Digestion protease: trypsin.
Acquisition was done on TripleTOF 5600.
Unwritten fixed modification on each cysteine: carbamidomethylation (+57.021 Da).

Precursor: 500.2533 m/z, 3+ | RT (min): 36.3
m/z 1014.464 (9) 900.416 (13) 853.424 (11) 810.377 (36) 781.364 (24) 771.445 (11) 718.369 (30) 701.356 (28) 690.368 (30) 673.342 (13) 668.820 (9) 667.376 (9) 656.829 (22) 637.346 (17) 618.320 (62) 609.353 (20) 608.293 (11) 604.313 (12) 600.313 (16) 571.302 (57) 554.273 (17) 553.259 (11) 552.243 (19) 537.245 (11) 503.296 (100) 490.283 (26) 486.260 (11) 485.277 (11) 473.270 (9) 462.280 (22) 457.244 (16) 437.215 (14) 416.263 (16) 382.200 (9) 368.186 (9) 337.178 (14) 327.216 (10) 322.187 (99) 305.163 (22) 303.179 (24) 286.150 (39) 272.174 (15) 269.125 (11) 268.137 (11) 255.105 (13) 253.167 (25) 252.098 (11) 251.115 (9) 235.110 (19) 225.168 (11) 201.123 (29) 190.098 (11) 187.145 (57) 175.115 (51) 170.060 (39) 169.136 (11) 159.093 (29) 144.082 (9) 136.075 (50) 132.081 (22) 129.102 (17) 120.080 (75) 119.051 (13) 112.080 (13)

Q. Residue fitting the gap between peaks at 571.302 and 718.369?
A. A residue mass of 147.068, that of phenylalanine (F), matches the observed gap of 147.067.

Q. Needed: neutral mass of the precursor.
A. The expression (m/z − 1.00728) × 3 evaluates to 1497.738 Da.

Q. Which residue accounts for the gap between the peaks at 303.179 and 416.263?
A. Measured gap 113.084 versus residue mass 113.084: a match to leucine or isoleucine (L/I).

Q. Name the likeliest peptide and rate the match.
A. WIRDFYDSLQR
ID confidence: secure, 99%

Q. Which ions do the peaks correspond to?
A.
303.179	y2
416.263	y3
503.296	y4
618.320	y5
656.829	y10²⁺
571.302	b4
286.150	b4²⁺
718.369	b5
600.313	y5-H2O
554.273	b4-NH3
272.174	a2
120.080	imm F
136.075	imm Y
159.093	imm W